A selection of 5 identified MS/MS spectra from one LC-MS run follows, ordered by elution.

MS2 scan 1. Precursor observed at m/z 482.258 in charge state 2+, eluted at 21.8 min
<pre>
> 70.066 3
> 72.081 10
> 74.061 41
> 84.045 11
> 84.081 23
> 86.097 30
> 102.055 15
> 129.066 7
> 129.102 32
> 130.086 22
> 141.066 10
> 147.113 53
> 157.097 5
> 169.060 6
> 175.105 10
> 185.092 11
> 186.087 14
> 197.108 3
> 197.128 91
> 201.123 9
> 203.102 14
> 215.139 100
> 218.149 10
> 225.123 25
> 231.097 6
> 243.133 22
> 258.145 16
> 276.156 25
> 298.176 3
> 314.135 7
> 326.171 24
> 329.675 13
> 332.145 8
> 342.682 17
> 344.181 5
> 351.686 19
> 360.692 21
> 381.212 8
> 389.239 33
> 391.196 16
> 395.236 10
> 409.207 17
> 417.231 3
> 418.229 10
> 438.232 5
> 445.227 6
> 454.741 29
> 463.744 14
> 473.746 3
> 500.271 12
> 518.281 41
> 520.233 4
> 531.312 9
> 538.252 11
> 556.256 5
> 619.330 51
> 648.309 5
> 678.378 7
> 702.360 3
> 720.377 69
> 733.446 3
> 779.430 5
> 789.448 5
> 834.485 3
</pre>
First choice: ELTTELEK as its M+1 isotope
ID confidence: high, 99%
Peak annotations:
<pre>
> 70.066 3 = none
> 72.081 10 = none
> 74.061 41 = imm. T
> 84.045 11 = imm. E-H2O
> 84.081 23 = imm. K-NH3
> 86.097 30 = imm. L/I
> 102.055 15 = a1
> 129.066 7 = none
> 129.102 32 = y1-H2O
> 130.086 22 = y1-NH3
> 141.066 10 = none
> 147.113 53 = y1
> 157.097 5 = none
> 169.060 6 = none
> 175.105 10 = none
> 185.092 11 = int. TT-H2O
> 186.087 14 = none
> 197.108 3 = none
> 197.128 91 = none
> 201.123 9 = none
> 203.102 14 = int. TT
> 215.139 100 = a2
> 218.149 10 = none
> 225.123 25 = b2-H2O
> 231.097 6 = int. TE
> 243.133 22 = b2
> 258.145 16 = y2-H2O
> 276.156 25 = y2
> 298.176 3 = none
> 314.135 7 = int. TTE-H2O
> 326.171 24 = b3-H2O
> 329.675 13 = none
> 332.145 8 = int. TTE
> 342.682 17 = none
> 344.181 5 = b3
> 351.686 19 = y6-H2O++
> 360.692 21 = y6++
> 381.212 8 = none
> 389.239 33 = y3
> 391.196 16 = none
> 395.236 10 = none
> 409.207 17 = none
> 417.231 3 = y7++
> 418.229 10 = none
> 438.232 5 = none
> 445.227 6 = b4
> 454.741 29 = none
> 463.744 14 = none
> 473.746 3 = none
> 500.271 12 = y4-H2O
> 518.281 41 = y4
> 520.233 4 = none
> 531.312 9 = none
> 538.252 11 = none
> 556.256 5 = b5-H2O
> 619.330 51 = y5
> 648.309 5 = none
> 678.378 7 = none
> 702.360 3 = y6-H2O
> 720.377 69 = y6
> 733.446 3 = none
> 779.430 5 = none
> 789.448 5 = none
> 834.485 3 = none
</pre>

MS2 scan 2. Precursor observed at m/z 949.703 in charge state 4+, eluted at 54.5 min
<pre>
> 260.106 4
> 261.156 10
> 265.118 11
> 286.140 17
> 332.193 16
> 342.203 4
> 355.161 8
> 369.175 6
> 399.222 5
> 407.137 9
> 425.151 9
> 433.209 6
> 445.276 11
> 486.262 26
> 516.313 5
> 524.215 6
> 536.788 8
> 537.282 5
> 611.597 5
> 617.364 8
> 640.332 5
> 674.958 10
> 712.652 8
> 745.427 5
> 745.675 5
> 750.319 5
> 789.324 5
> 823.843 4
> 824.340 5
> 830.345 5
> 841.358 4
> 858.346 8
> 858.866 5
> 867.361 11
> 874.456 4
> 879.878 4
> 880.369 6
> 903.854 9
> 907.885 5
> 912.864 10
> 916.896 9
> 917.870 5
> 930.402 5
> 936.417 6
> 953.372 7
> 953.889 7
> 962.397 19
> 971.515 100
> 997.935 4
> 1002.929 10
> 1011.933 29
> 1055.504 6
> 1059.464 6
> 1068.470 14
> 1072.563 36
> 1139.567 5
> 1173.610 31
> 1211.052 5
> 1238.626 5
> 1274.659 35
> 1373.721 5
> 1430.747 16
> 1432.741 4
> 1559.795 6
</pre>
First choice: YTC[Carbamidomethyl]VATNEHGVDETSC[Carbamidomethyl]VVIVEGVTTTPEQTALANK as its M+2 isotope
ID confidence: high, 99%
Peak annotations:
<pre>
> 260.106 4 = int. C[Carbamidomethyl]V
> 261.156 10 = y2
> 265.118 11 = b2
> 286.140 17 = int. VEG
> 332.193 16 = y3
> 342.203 4 = int. IVE
> 355.161 8 = int. PEQ
> 369.175 6 = none
> 399.222 5 = int. IVEG
> 407.137 9 = b3-H2O
> 425.151 9 = b3
> 433.209 6 = none
> 445.276 11 = y4
> 486.262 26 = y9++
> 516.313 5 = y5
> 524.215 6 = b4
> 536.788 8 = y10++
> 537.282 5 = none
> 611.597 5 = none
> 617.364 8 = y6
> 640.332 5 = int. PEQTAL
> 674.958 10 = none
> 712.652 8 = none
> 745.427 5 = y7
> 745.675 5 = none
> 750.319 5 = none
> 789.324 5 = b14++
> 823.843 4 = b15-H2O++
> 824.340 5 = b15-NH3++
> 830.345 5 = none
> 841.358 4 = none
> 858.346 8 = none
> 858.866 5 = none
> 867.361 11 = none
> 874.456 4 = y8
> 879.878 4 = none
> 880.369 6 = none
> 903.854 9 = b16-H2O++
> 907.885 5 = none
> 912.864 10 = b16++
> 916.896 9 = none
> 917.870 5 = none
> 930.402 5 = none
> 936.417 6 = none
> 953.372 7 = none
> 953.889 7 = b17-NH3++
> 962.397 19 = b17++
> 971.515 100 = y9
> 997.935 4 = none
> 1002.929 10 = b18-H2O++
> 1011.933 29 = b18++
> 1055.504 6 = none
> 1059.464 6 = b19-H2O++
> 1068.470 14 = b19++
> 1072.563 36 = y10
> 1139.567 5 = none
> 1173.610 31 = y11
> 1211.052 5 = b22++
> 1238.626 5 = none
> 1274.659 35 = y12
> 1373.721 5 = y13
> 1430.747 16 = y14
> 1432.741 4 = none
> 1559.795 6 = y15
</pre>

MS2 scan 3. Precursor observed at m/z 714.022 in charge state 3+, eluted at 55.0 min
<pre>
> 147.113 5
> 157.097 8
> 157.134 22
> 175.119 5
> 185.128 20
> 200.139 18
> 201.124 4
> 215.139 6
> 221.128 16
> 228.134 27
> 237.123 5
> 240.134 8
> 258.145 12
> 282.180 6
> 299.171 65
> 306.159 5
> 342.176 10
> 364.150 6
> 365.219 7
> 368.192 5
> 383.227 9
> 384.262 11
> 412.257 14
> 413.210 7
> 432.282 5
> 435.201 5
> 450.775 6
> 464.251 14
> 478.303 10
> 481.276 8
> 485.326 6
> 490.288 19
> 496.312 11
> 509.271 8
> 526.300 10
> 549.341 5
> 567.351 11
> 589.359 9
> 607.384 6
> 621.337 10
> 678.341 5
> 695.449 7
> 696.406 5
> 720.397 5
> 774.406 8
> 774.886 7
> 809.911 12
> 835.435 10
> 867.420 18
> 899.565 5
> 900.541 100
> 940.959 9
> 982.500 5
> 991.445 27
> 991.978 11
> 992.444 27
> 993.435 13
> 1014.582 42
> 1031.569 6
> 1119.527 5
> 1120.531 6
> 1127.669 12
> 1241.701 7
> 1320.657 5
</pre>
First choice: GVTFDAGGISIKPAAAMDEMR as its M+3 isotope
ID confidence: fairly high, 90%
Peak annotations:
<pre>
> 147.113 5 = none
> 157.097 8 = b2
> 157.134 22 = none
> 175.119 5 = y1
> 185.128 20 = none
> 200.139 18 = none
> 201.124 4 = none
> 215.139 6 = none
> 221.128 16 = none
> 228.134 27 = none
> 237.123 5 = none
> 240.134 8 = b3-H2O
> 258.145 12 = b3
> 282.180 6 = none
> 299.171 65 = none
> 306.159 5 = y2
> 342.176 10 = none
> 364.150 6 = none
> 365.219 7 = none
> 368.192 5 = none
> 383.227 9 = none
> 384.262 11 = none
> 412.257 14 = none
> 413.210 7 = none
> 432.282 5 = none
> 435.201 5 = y3
> 450.775 6 = none
> 464.251 14 = none
> 478.303 10 = none
> 481.276 8 = none
> 485.326 6 = none
> 490.288 19 = none
> 496.312 11 = none
> 509.271 8 = none
> 526.300 10 = none
> 549.341 5 = none
> 567.351 11 = none
> 589.359 9 = none
> 607.384 6 = none
> 621.337 10 = none
> 678.341 5 = none
> 695.449 7 = none
> 696.406 5 = none
> 720.397 5 = none
> 774.406 8 = none
> 774.886 7 = none
> 809.911 12 = none
> 835.435 10 = none
> 867.420 18 = none
> 899.565 5 = none
> 900.541 100 = none
> 940.959 9 = none
> 982.500 5 = none
> 991.445 27 = none
> 991.978 11 = none
> 992.444 27 = none
> 993.435 13 = none
> 1014.582 42 = none
> 1031.569 6 = none
> 1119.527 5 = y10
> 1120.531 6 = y10 M+1
> 1127.669 12 = none
> 1241.701 7 = none
> 1320.657 5 = none
</pre>

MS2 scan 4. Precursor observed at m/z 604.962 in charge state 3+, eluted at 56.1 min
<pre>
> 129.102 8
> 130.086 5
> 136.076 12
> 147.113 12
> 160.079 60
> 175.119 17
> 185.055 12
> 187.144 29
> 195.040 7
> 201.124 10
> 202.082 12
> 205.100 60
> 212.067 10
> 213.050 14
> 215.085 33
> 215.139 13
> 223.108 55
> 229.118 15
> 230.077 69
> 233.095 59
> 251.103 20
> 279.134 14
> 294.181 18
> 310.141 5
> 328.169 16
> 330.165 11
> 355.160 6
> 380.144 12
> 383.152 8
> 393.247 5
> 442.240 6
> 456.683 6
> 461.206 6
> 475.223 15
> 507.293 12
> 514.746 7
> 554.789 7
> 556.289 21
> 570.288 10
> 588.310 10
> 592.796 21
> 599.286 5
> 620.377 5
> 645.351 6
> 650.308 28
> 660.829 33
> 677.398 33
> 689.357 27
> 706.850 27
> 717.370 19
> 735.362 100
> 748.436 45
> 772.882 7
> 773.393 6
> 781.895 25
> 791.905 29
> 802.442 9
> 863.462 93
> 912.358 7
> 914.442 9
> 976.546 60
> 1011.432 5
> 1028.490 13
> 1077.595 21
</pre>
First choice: DNLGLDRPPYDYFAR as its M+1 isotope
ID confidence: high, 99%
Peak annotations:
<pre>
> 129.102 8 = none
> 130.086 5 = none
> 136.076 12 = imm. Y
> 147.113 12 = none
> 160.079 60 = none
> 175.119 17 = y1
> 185.055 12 = none
> 187.144 29 = none
> 195.040 7 = none
> 201.124 10 = none
> 202.082 12 = a2
> 205.100 60 = none
> 212.067 10 = b2-H2O
> 213.050 14 = b2-NH3
> 215.085 33 = none
> 215.139 13 = none
> 223.108 55 = none
> 229.118 15 = none
> 230.077 69 = b2
> 233.095 59 = none
> 251.103 20 = none
> 279.134 14 = none
> 294.181 18 = none
> 310.141 5 = none
> 328.169 16 = none
> 330.165 11 = none
> 355.160 6 = none
> 380.144 12 = none
> 383.152 8 = b4-NH3
> 393.247 5 = none
> 442.240 6 = int. GLDR
> 456.683 6 = none
> 461.206 6 = none
> 475.223 15 = none
> 507.293 12 = none
> 514.746 7 = y8++
> 554.789 7 = none
> 556.289 21 = y4
> 570.288 10 = none
> 588.310 10 = none
> 592.796 21 = y9++
> 599.286 5 = none
> 620.377 5 = none
> 645.351 6 = none
> 650.308 28 = y10++
> 660.829 33 = none
> 677.398 33 = none
> 689.357 27 = none
> 706.850 27 = y11++
> 717.370 19 = none
> 735.362 100 = y12++
> 748.436 45 = none
> 772.882 7 = none
> 773.393 6 = none
> 781.895 25 = none
> 791.905 29 = y13++
> 802.442 9 = none
> 863.462 93 = none
> 912.358 7 = none
> 914.442 9 = none
> 976.546 60 = none
> 1011.432 5 = none
> 1028.490 13 = y8
> 1077.595 21 = none
</pre>

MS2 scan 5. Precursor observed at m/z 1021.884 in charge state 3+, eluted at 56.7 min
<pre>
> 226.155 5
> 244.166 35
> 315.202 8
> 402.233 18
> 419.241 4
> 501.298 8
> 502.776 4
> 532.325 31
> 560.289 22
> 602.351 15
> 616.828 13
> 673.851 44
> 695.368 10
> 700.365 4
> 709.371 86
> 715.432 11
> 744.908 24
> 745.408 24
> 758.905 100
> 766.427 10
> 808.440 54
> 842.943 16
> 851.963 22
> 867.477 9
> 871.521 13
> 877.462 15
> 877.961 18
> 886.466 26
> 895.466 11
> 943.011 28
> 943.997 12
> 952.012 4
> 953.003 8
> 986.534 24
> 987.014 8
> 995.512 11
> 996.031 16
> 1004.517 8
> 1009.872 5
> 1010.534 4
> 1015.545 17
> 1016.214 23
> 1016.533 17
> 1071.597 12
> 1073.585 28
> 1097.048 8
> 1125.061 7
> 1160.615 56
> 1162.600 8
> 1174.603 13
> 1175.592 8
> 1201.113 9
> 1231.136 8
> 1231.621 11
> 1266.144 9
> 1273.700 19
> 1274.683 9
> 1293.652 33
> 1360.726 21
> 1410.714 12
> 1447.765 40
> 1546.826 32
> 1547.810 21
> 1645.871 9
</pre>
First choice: RYVLPHTHDLNAVVSSLSSDGVLTVSAPK as its M+1 isotope
ID confidence: high, 99%
Peak annotations:
<pre>
> 226.155 5 = y2-H2O
> 244.166 35 = y2
> 315.202 8 = y3
> 402.233 18 = y4
> 419.241 4 = b3
> 501.298 8 = y5
> 502.776 4 = b8++
> 532.325 31 = b4
> 560.289 22 = b9++
> 602.351 15 = y6
> 616.828 13 = b10++
> 673.851 44 = b11++
> 695.368 10 = none
> 700.365 4 = b12-H2O++
> 709.371 86 = b12++
> 715.432 11 = y7
> 744.908 24 = none
> 745.408 24 = none
> 758.905 100 = b13++
> 766.427 10 = b6
> 808.440 54 = b14++
> 842.943 16 = b15-H2O++
> 851.963 22 = b15++
> 867.477 9 = b7
> 871.521 13 = y9
> 877.462 15 = none
> 877.961 18 = none
> 886.466 26 = b16-H2O++
> 895.466 11 = b16++
> 943.011 28 = b17-H2O++
> 943.997 12 = none
> 952.012 4 = b17++
> 953.003 8 = none
> 986.534 24 = y10
> 987.014 8 = b18-NH3++
> 995.512 11 = b18++
> 996.031 16 = none
> 1004.517 8 = none
> 1009.872 5 = none
> 1010.534 4 = none
> 1015.545 17 = parent-H2O+++
> 1016.214 23 = none
> 1016.533 17 = none
> 1071.597 12 = none
> 1073.585 28 = y11
> 1097.048 8 = none
> 1125.061 7 = b21++
> 1160.615 56 = y12
> 1162.600 8 = none
> 1174.603 13 = b22++
> 1175.592 8 = none
> 1201.113 9 = none
> 1231.136 8 = b23++
> 1231.621 11 = none
> 1266.144 9 = y25++
> 1273.700 19 = y13
> 1274.683 9 = none
> 1293.652 33 = none
> 1360.726 21 = y14
> 1410.714 12 = none
> 1447.765 40 = y15
> 1546.826 32 = y16
> 1547.810 21 = none
> 1645.871 9 = y17
</pre>

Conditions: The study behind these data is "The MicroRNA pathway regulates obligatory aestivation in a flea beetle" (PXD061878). Biological source: Psylliodes chrysocephalus. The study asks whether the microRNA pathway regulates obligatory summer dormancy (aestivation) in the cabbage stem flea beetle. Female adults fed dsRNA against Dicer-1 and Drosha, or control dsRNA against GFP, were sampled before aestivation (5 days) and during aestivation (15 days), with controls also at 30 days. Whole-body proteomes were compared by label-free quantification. Recorded for this sample: material: whole body, adult females (pool of 4). For digestion, trypsin was used. Fragmentation: HCD; instrument: Q Exactive.